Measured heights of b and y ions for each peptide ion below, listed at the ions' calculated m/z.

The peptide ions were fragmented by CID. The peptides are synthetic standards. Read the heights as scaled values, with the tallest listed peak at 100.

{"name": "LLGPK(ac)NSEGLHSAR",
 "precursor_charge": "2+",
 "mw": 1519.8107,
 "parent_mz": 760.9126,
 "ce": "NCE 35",
 "peaks": [[1346.706,2,"b(13)+"],[1294.650,6,"y(12)+"],[1275.669,2,"b(12)+"],[1237.628,2,"y(11)+"],[1188.637,6,"b(11)+"],[1140.576,1,"y(10)+"],[1051.578,3,"b(10)+"],[970.470,12,"y(9)+"],[881.473,1,"b(8)+"],[856.427,8,"y(8)+"],[769.395,3,"y(7)+"],[752.430,18,"b(7)+"],[704.371,10,"y(13)++"],[665.398,1,"b(6)+"],[647.829,100,"y(12)++"],[640.353,12,"y(6)+"],[619.318,34,"y(11)++"],[583.331,4,"y(5)+"],[570.791,1,"y(10)++"],[551.355,1,"b(5)+"],[470.247,10,"y(4)+"],[333.188,5,"y(3)+"]]}

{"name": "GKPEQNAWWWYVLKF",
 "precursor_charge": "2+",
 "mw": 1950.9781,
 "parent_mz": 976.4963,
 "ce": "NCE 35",
 "peaks": [[1766.869,8,"y(13)+"],[1669.816,2,"y(12)+"],[1658.811,25,"b(13)+"],[1545.727,24,"b(12)+"],[1540.774,5,"y(11)+"],[1446.659,14,"b(11)+"],[1412.715,8,"y(10)+"],[1298.672,7,"y(9)+"],[1283.596,11,"b(10)+"],[1227.635,15,"y(8)+"],[1097.516,10,"b(9)+"],[1041.556,14,"y(7)+"],[947.986,15,"y(14)++"],[911.437,12,"b(8)+"],[893.957,19,"b(14)++"],[883.938,100,"y(13)++"],[855.476,13,"y(6)+"],[835.412,1,"y(12)++"],[829.909,7,"b(13)++"],[773.367,3,"b(12)++"],[770.890,3,"y(11)++"],[725.358,7,"b(7)+"],[723.833,2,"b(11)++"],[669.397,10,"y(5)+"],[654.321,2,"b(6)+"],[642.301,2,"b(10)++"],[549.262,1,"b(9)++"],[540.278,8,"b(5)+"],[506.334,9,"y(4)+"],[407.265,7,"y(3)+"],[294.181,6,"y(2)+"]]}

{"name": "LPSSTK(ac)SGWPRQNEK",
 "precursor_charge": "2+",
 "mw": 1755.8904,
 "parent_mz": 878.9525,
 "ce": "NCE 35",
 "peaks": [[1610.792,5,"b(14)+"],[1546.761,10,"y(13)+"],[1481.750,2,"b(13)+"],[1459.729,6,"y(12)+"],[1372.697,8,"y(11)+"],[1367.707,4,"b(12)+"],[1271.649,16,"y(10)+"],[1239.648,8,"b(11)+"],[1101.544,34,"y(9)+"],[1083.547,6,"b(10)+"],[1014.512,28,"y(8)+"],[986.494,19,"b(9)+"],[957.490,12,"y(7)+"],[822.410,66,"y(14)++"],[805.900,20,"b(14)++"],[800.415,4,"b(8)+"],[773.884,39,"y(13)++"],[771.411,100,"y(6)+"],[743.393,8,"b(7)+"],[741.378,4,"b(13)++"],[730.368,25,"y(12)++"],[686.852,6,"y(11)++"],[684.357,3,"b(12)++"],[674.358,9,"y(5)+"],[656.361,7,"b(6)+"],[636.328,4,"y(10)++"],[620.328,3,"b(11)++"],[551.275,1,"y(9)++"],[518.257,2,"y(4)+"],[507.759,2,"y(8)++"],[486.256,1,"b(5)+"],[390.198,5,"y(3)+"],[385.208,2,"b(4)+"],[276.155,1,"y(2)+"]]}

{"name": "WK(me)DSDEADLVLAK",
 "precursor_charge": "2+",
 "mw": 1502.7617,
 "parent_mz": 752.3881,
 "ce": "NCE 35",
 "peaks": [[1357.663,39,"b(12)+"],[1317.690,2,"y(12)+"],[1286.626,53,"b(11)+"],[1175.579,100,"y(11)+"],[1173.542,89,"b(10)+"],[1074.474,45,"b(9)+"],[1060.552,35,"y(10)+"],[973.520,9,"y(9)+"],[961.390,80,"b(8)+"],[858.493,98,"y(8)+"],[846.363,13,"b(7)+"],[775.326,18,"b(6)+"],[729.451,44,"y(7)+"],[679.335,7,"b(12)++"],[659.348,43,"y(12)++"],[658.413,12,"y(6)+"],[646.283,98,"b(5)+"],[643.817,13,"b(11)++"],[588.293,4,"y(11)++"],[587.275,20,"b(10)++"],[543.386,67,"y(5)+"],[537.741,27,"b(9)++"],[531.256,10,"b(4)+"],[487.264,3,"y(9)++"],[481.199,11,"b(8)++"],[444.224,12,"b(3)+"],[430.302,10,"y(4)+"],[388.167,1,"b(6)++"],[331.234,31,"y(3)+"],[329.710,1,"y(6)++"],[329.197,9,"b(2)+"],[218.150,7,"y(2)+"]]}

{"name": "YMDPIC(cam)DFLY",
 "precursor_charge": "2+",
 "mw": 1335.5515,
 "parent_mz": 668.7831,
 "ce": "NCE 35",
 "peaks": [[1155.485,100,"b(9)+"],[1042.401,41,"b(8)+"],[927.428,18,"y(7)+"],[895.332,11,"b(7)+"],[780.305,30,"b(6)+"],[717.291,35,"y(5)+"],[620.275,45,"b(5)+"],[557.261,15,"y(4)+"],[507.191,5,"b(4)+"],[442.234,42,"y(3)+"],[410.138,14,"b(3)+"],[295.111,22,"b(2)+"]]}

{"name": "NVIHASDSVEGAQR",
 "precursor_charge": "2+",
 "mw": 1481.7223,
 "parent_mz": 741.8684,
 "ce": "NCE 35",
 "peaks": [[1308.618,3,"b(13)+"],[1269.618,10,"y(12)+"],[1180.559,4,"b(12)+"],[1156.534,63,"y(11)+"],[1109.522,3,"b(11)+"],[1052.501,15,"b(10)+"],[1019.475,94,"y(10)+"],[948.438,85,"y(9)+"],[923.458,6,"b(9)+"],[861.406,18,"y(8)+"],[824.390,5,"b(8)+"],[746.379,15,"y(7)+"],[684.847,3,"y(13)++"],[659.347,7,"y(6)+"],[635.313,68,"y(12)++"],[622.331,9,"b(6)+"],[578.771,100,"y(11)++"],[560.279,18,"y(5)+"],[555.265,2,"b(11)++"],[535.299,31,"b(5)+"],[464.262,24,"b(4)+"],[431.236,26,"y(4)+"],[374.215,2,"y(3)+"],[327.203,10,"b(3)+"],[303.178,3,"y(2)+"],[214.119,3,"b(2)+"]]}

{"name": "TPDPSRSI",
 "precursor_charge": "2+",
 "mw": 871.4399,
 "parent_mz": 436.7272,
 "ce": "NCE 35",
 "peaks": [[771.400,4,"y(7)+"],[674.347,50,"y(6)+"],[654.321,1,"b(6)+"],[559.320,100,"y(5)+"],[462.267,10,"y(4)+"],[386.203,94,"y(7)++"],[375.235,2,"y(3)+"],[371.180,5,"b(7)++"],[337.677,30,"y(6)++"],[327.664,2,"b(6)++"],[314.135,41,"b(3)+"],[280.164,9,"y(5)++"],[219.134,2,"y(2)+"],[199.108,25,"b(2)+"]]}

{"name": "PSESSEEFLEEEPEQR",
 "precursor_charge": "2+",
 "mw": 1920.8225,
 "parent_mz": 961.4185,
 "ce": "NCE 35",
 "peaks": [[1747.718,9,"b(15)+"],[1737.745,2,"y(14)+"],[1619.660,5,"b(14)+"],[1608.702,10,"y(13)+"],[1521.670,10,"y(12)+"],[1490.617,2,"b(13)+"],[1434.638,13,"y(11)+"],[1393.564,57,"b(12)+"],[1305.596,33,"y(10)+"],[1264.522,32,"b(11)+"],[1176.553,51,"y(9)+"],[1135.479,27,"b(10)+"],[1029.485,55,"y(8)+"],[1006.436,18,"b(9)+"],[916.401,85,"y(7)+"],[912.892,3,"y(15)++"],[893.352,19,"b(8)+"],[869.376,2,"y(14)++"],[804.855,4,"y(13)++"],[787.358,52,"y(6)+"],[761.339,4,"y(12)++"],[746.284,15,"b(7)+"],[717.823,5,"y(11)++"],[658.315,56,"y(5)+"],[653.302,2,"y(10)++"],[617.241,8,"b(6)+"],[588.780,2,"y(9)++"],[529.273,100,"y(4)+"],[488.199,3,"b(5)+"],[432.220,3,"y(3)+"],[401.167,5,"b(4)+"],[314.135,4,"b(3)+"],[303.178,12,"y(2)+"]]}